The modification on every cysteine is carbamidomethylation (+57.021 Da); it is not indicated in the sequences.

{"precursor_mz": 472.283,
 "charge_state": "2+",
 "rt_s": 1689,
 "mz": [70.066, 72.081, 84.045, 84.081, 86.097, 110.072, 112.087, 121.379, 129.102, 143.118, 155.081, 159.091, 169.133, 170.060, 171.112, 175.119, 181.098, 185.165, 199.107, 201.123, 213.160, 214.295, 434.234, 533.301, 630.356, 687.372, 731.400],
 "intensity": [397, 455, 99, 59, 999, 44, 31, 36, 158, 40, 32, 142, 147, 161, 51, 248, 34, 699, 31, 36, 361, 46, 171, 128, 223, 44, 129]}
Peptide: IVTPVSTAR [firm, 99%]
Mods: none; Calculated monoisotopic mass: 942.5498 Da; Explained intensity: 80%; Neutral mass: 942.551 Da
Assigned peaks:
86.097: immonium L/I
185.165: a2+
72.081: immonium V
70.066: immonium P
213.160: b2+
175.119: y1+
630.356: y6+
434.234: y4+
731.400: y7+
533.301: y5+
171.112: internal TP-CO
201.123: internal VT
181.098: internal TP-H2O
112.087: immonium R-NH3
199.107: internal TP

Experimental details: Source species: Microbacterium sp. LEw-1055. Sample conditions: strain: Viu22. Digest: trypsin. MS/MS acquired on Q Exactive HF.